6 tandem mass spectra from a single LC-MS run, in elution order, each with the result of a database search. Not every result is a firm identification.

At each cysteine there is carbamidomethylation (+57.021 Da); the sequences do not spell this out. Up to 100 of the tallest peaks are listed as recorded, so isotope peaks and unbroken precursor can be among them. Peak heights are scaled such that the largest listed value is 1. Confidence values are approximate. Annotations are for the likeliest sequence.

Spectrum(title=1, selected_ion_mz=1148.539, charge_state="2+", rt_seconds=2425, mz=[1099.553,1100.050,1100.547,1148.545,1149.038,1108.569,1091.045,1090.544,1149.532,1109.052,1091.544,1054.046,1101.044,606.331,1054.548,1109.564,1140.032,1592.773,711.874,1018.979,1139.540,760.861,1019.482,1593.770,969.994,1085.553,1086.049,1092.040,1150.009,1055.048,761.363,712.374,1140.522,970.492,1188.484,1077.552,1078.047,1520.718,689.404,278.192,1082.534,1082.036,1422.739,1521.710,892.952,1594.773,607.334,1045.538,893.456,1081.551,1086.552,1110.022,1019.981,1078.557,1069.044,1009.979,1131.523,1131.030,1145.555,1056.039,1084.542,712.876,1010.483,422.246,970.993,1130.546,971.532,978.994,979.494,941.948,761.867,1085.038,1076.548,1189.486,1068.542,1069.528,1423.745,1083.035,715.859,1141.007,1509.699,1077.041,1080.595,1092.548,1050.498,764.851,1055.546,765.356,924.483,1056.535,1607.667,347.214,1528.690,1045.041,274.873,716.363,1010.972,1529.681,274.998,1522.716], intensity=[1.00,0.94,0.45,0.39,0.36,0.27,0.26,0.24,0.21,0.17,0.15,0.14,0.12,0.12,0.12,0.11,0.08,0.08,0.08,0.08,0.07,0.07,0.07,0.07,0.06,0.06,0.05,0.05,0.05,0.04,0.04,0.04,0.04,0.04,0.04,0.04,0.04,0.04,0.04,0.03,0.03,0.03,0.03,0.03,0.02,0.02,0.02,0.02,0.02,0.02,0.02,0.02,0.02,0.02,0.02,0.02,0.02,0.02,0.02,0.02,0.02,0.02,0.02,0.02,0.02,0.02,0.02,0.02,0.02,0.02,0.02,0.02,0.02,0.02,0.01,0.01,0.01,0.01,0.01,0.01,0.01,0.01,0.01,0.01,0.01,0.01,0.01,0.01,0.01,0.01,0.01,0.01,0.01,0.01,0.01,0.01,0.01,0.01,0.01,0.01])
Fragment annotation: 347.21 = PSR(+6.02) internal; 422.25 = y_4; 606.33 = y_6; 607.33 = y_6 M+1; 689.40 = b_6; 892.95 = y_18-H3PO4++; 893.46 = y_18-H3PO4++ M+1; 941.95 = y_18++; 969.99 = b_19-H3PO4++; 970.49 = b_19-H3PO4++ M+1; 970.99 = b_19-H3PO4++ M+2; 971.53 = b_10; 1009.98 = b_19-H2O++; 1010.48 = b_19-H2O++ M+1; 1018.98 = b_19++; 1019.48 = b_19++ M+1; 1019.98 = b_19++ M+2; 1099.55 = p-H3PO4++; 1100.05 = p-H3PO4++ M+1; 1100.55 = p-H3PO4++ M+2; 1101.04 = p-H3PO4++ M+3; 1139.54 = p-H2O++; 1140.03 = p-H2O++ M+1; 1148.55 = p++; 1149.04 = p++ M+1; 1149.53 = p++ M+2; 1188.48 = y_11; 1189.49 = y_11 M+1; 1509.70 = y_16-H3PO4; 1592.77 = b_16-H3PO4; 1593.77 = b_16-H3PO4 M+1; 1594.77 = b_16-H3PO4 M+2; 1607.67 = y_16
Match: GNLELR(+6.02)PGGAHPGTCS(+79.97)PSR(+6.02)PGS, 0.85
Modified residues: a heavy SILAC label on R6, phosphorylation on S16 and a heavy SILAC label on R19; Intensity explained: 61%; Bonds covered: 7 of 21; Protein match: CDK5 regulatory subunit-associated protein 2 (CDK5RAP2, Q96SN8)

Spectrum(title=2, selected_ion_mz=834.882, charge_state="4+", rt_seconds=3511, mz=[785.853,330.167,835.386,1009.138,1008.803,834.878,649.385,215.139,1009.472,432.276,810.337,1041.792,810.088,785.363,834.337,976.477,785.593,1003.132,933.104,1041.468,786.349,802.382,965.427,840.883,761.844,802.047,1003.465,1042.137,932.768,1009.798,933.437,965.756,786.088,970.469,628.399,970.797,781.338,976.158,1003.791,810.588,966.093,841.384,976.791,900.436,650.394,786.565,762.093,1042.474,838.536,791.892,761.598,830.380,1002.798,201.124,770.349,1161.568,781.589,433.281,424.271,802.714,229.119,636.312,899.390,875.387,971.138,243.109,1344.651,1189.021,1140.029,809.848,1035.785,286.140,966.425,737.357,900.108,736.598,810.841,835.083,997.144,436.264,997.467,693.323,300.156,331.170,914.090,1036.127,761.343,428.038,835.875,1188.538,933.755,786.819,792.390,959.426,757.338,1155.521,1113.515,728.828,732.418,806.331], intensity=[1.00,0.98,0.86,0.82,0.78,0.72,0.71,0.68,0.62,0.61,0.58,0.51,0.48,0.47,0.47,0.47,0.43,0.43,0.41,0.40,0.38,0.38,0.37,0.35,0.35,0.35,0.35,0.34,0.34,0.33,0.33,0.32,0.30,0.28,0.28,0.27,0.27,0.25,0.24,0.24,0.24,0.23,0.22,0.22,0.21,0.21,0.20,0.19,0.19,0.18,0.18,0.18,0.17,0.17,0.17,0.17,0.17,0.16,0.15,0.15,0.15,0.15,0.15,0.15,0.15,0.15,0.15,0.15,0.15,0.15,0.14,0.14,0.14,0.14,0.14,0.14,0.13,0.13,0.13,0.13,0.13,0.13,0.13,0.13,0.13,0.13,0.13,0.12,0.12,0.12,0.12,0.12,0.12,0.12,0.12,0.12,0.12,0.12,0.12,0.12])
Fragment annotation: 215.14 = b_2; 286.14 = DLG internal; 330.17 = b_3; 331.17 = b_3 M+1; 424.27 = y_4; 649.39 = y_6; 650.39 = y_6 M+1; 732.42 = y_7-H3PO4; 791.89 = y_15-H3PO4++; 792.39 = y_15-H3PO4++ M+1; 830.38 = p-H2O++++; 834.88 = p++++; 840.88 = y_15++; 841.38 = y_15++ M+1; 875.39 = y_23+++; 965.43 = y_27+++; 965.76 = y_27+++ M+1; 966.09 = y_27+++ M+2; 966.43 = y_27+++ M+3; 1003.13 = y_28+++; 1003.47 = y_28+++ M+1; 1003.79 = y_28+++ M+2; 1041.47 = y_29+++; 1113.52 = y_21-H3PO4++; 1155.52 = y_10
Match: TIDLGAAAHYTGDK(+4.03)AS(+79.97)PDQNASTHT(+79.97)PQSSVK(+4.03), 0.80 / TIDLGAAAHYT(+79.97)GDK(+4.03)ASPDQNASTHT(+79.97)PQSSVK(+4.03), 0.05 / TIDLGAAAHYTGDK(+4.03)AS(+79.97)PDQNAS(+79.97)THTPQSSVK(+4.03), 0.05
Protein match: Clathrin interactor 1 (CLINT1, Q14677)

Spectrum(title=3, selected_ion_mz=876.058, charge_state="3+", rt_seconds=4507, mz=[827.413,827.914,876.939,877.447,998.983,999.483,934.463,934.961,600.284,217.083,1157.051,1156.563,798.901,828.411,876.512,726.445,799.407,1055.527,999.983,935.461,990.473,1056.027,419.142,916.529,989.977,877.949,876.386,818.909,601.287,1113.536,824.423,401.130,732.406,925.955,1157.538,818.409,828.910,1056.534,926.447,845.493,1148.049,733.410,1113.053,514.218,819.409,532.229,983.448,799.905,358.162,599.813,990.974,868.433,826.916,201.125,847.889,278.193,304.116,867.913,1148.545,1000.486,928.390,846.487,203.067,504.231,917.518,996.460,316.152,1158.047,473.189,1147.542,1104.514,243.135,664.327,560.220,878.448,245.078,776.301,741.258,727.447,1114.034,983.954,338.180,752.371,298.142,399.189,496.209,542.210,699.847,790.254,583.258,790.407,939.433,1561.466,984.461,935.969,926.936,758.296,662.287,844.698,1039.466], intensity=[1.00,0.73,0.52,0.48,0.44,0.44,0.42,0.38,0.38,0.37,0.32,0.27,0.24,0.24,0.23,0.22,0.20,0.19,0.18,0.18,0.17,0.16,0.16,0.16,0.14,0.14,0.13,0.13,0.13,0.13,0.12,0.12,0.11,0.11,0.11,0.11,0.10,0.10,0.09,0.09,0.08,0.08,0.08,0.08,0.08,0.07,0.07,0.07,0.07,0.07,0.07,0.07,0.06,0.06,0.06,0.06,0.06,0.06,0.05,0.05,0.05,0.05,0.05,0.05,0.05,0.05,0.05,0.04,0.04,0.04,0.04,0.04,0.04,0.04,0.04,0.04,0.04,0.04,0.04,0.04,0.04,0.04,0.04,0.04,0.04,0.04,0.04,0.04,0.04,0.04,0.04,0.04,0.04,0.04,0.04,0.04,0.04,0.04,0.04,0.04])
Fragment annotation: 203.07 = SD internal; 217.08 = b_2; 243.14 = LE internal; 245.08 = ED internal; 298.14 = SDL-H2O internal; 304.12 = b_3; 316.15 = SDL internal; 358.16 = DLE internal; 399.19 = PTAE internal; 401.13 = b_4-H2O; 419.14 = b_4; 473.19 = DLED internal; 504.23 = a_5; 514.22 = b_5-H2O; 532.23 = b_5; 599.81 = y_11-H3PO4++; 664.33 = y_12-H3PO4++; 699.85 = y_13-H3PO4++; 726.45 = y_7-H3PO4; 727.45 = y_7-H3PO4 M+1; 758.30 = b_7-H2O; 776.30 = b_7; 798.90 = y_15-H3PO4++; 799.41 = y_15-H3PO4++ M+1; 799.91 = y_15-H3PO4++ M+2; 824.42 = y_7; 827.41 = y_16-H3PO4++; 827.91 = y_16-H3PO4++ M+1; 828.41 = y_16-H3PO4++ M+2; 828.91 = y_16-H3PO4++ M+3; 847.89 = y_15++; 925.96 = y_17++; 934.46 = y_18-H3PO4++; 934.96 = y_18-H3PO4++ M+1; 935.46 = y_18-H3PO4++ M+2; 935.97 = y_18-H3PO4++ M+3; 939.43 = y_8; 983.45 = y_18++; 983.95 = y_18++ M+1; 984.46 = y_18++ M+2; 996.46 = y_9; 998.98 = y_19-H3PO4++; 999.48 = y_19-H3PO4++ M+1; 999.98 = y_19-H3PO4++ M+2; 1000.49 = y_19-H3PO4++ M+3; 1039.47 = y_19-NH3++; 1055.53 = y_20-H3PO4++; 1056.03 = y_20-H3PO4++ M+1; 1056.53 = y_20-H3PO4++ M+2; 1104.51 = y_20++; 1113.05 = y_21-H3PO4++; 1156.56 = y_22-H3PO4++
Match: SESDLEDVGPTAEWNGDGSGS(+79.97)LR(+6.02)R(+6.02), 0.50 / SESDLEDVGPTAEWNGDGS(+79.97)GSLR(+6.02)R(+6.02), 0.50
Protein match: Kinesin light chain 2 (KLC2, Q9H0B6)

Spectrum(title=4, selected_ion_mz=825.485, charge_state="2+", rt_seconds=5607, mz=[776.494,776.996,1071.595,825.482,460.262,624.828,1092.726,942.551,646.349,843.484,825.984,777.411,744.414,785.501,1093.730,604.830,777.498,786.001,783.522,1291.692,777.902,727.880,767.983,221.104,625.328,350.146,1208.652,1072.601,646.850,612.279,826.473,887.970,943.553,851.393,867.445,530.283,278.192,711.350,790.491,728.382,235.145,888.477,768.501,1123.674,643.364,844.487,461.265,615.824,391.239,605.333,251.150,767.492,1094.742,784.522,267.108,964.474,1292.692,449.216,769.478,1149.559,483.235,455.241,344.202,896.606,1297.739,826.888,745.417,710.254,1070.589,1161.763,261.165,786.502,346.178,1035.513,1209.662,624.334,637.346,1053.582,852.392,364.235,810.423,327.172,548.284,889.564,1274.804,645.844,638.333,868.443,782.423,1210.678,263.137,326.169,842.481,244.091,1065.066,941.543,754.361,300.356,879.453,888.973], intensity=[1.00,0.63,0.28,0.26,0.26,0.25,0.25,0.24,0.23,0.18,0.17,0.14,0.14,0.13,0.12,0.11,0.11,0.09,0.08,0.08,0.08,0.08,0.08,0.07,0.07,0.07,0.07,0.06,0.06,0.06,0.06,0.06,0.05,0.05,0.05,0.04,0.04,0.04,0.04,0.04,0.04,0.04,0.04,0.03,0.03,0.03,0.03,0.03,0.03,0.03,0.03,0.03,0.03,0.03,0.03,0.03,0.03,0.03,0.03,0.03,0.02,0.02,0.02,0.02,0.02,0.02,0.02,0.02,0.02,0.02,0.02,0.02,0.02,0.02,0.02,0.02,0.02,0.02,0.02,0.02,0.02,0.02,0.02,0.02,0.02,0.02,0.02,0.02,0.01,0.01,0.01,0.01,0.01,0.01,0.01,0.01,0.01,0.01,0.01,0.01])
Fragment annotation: 261.17 = y_2-NH3; 278.19 = y_2; 391.24 = b_3; 460.26 = b_4-H3PO4; 461.27 = b_4-H3PO4 M+1; 744.41 = y_13++; 754.36 = b_6; 776.49 = p-H3PO4++; 777.00 = p-H3PO4++ M+1; 777.50 = p-H3PO4++ M+2; 783.52 = y_7; 784.52 = y_7 M+1; 825.48 = p++; 825.98 = p++ M+1; 867.45 = b_7; 868.44 = b_7 M+1; 896.61 = y_8; 1092.73 = y_10; 1093.73 = y_10 M+1; 1094.74 = y_10 M+2; 1274.80 = b_12-H3PO4
Match: R(+6.02)VES(+79.97)PVLPPVLVPR(+6.02), 0.99
Modified residues: a heavy SILAC label on R1, phosphorylation on S4 and a heavy SILAC label on R14; Intensity explained: 46%; Bonds covered: 6 of 13

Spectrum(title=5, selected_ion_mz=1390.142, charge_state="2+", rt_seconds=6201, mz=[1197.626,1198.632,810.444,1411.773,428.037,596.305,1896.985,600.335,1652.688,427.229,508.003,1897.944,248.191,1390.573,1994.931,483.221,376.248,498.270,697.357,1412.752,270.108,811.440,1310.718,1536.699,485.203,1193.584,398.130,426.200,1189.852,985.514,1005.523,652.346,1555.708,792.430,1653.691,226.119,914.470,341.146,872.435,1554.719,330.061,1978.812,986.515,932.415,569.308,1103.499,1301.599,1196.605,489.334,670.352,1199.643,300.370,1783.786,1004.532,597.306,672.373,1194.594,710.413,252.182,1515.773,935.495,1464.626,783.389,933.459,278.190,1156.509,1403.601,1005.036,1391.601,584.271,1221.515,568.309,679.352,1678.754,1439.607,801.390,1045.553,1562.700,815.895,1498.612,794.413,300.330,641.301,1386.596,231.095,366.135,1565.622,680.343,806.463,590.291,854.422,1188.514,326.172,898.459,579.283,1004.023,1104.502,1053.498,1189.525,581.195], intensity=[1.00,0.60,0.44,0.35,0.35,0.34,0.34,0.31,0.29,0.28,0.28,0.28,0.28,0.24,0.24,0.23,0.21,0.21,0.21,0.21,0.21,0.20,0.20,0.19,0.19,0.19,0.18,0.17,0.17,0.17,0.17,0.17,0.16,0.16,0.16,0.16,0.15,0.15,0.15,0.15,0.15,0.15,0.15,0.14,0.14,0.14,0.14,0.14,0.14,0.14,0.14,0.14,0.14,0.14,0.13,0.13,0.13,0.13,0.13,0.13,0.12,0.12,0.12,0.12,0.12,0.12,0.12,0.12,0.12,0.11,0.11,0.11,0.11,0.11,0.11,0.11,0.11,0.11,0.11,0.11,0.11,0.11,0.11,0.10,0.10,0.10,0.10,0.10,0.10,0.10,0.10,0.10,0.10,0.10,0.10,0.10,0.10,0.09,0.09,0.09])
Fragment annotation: 252.18 = y_2; 427.23 = b_6; 498.27 = b_7; 569.31 = b_8; 652.35 = b_9-H2O; 670.35 = b_9; 710.41 = y_6; 783.39 = b_10-H2O; 801.39 = b_10; 854.42 = b_11-H2O; 872.44 = b_11; 985.51 = b_12; 986.52 = b_12 M+1; 1005.52 = y_9-H3PO4; 1103.50 = y_9; 1104.50 = y_9 M+1; 1301.60 = y_11; 1554.72 = y_14-H3PO4; 1652.69 = y_14; 1653.69 = y_14 M+1
Match: AAAAAAAATMALAAPSS(+79.97)PTPES(+79.97)PTM(+15.99)LTK(+4.03), 0.75 / AAAAAAAATMALAAPS(+79.97)SPTPES(+79.97)PTM(+15.99)LTK(+4.03), 0.10
Protein match: Inner centromere protein (INCENP, Q9NQS7)

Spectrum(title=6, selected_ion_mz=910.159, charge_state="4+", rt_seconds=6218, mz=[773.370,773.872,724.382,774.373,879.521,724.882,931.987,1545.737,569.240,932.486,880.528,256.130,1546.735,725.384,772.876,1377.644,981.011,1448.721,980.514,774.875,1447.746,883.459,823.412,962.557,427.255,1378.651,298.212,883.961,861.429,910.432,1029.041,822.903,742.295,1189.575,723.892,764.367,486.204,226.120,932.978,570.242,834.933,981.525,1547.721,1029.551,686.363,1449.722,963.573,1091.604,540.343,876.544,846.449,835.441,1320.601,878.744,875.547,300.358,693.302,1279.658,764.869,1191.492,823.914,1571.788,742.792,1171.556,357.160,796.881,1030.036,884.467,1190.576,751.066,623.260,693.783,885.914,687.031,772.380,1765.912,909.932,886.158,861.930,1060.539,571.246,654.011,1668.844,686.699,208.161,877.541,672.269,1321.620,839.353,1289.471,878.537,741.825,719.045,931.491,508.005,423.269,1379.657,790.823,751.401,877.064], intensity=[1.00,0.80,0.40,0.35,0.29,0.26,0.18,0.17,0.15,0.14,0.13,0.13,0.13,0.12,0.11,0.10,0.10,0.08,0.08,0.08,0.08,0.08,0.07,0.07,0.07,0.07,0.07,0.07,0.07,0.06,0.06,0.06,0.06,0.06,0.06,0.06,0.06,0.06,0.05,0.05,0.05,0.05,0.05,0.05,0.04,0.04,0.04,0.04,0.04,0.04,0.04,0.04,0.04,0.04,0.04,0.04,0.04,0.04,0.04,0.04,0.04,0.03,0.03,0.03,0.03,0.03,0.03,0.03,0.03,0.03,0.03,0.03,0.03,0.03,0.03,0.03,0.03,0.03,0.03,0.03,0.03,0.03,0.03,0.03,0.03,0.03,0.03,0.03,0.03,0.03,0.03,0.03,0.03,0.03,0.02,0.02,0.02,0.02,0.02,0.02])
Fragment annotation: 208.16 = y_2; 654.01 = y_18+++; 686.36 = y_19+++; 686.70 = y_19+++ M+1; 687.03 = y_19+++ M+2; 751.07 = y_21+++; 751.40 = y_21+++ M+1; 834.93 = y_15++; 835.44 = y_15++ M+1; 846.45 = y_7; 883.46 = y_16++; 883.96 = y_16++ M+1; 884.47 = y_16++ M+2; 931.99 = y_17++; 932.49 = y_17++ M+1; 980.51 = y_18++; 981.01 = y_18++ M+1; 1029.04 = y_19++; 1029.55 = y_19++ M+1; 1289.47 = b_12-H3PO4; 1765.91 = y_16
Match: AS(+79.97)PDSSSCGER(+6.02)S(+79.97)PPPPPPPPSDEALLHCVLEGK(+4.03), 0.25 / ASPDSS(+79.97)SCGER(+6.02)S(+79.97)PPPPPPPPSDEALLHCVLEGK(+4.03), 0.15 / ASPDS(+79.97)SSCGER(+6.02)S(+79.97)PPPPPPPPSDEALLHCVLEGK(+4.03), 0.15 / ASPDSSS(+79.97)CGER(+6.02)S(+79.97)PPPPPPPPSDEALLHCVLEGK(+4.03), 0.10

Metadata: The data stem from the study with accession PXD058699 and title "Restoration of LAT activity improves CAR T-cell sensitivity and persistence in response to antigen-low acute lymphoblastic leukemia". The sample analysed here came from Homo sapiens. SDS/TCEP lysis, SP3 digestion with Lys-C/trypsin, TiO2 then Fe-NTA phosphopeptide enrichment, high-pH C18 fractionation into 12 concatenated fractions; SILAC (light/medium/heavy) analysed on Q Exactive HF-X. Sample details: strain: Jurkat (CD22BBz CAR clone) co-incubated with NALM6; material: cells; time: 15 min co-incubation; extract: phosphopeptides (TiO2 and Fe-NTA enrichment); fraction: high pH fraction 6. enzyme=trypsin. Acquisition details: instrument Q Exactive HF-X, fragmentation HCD.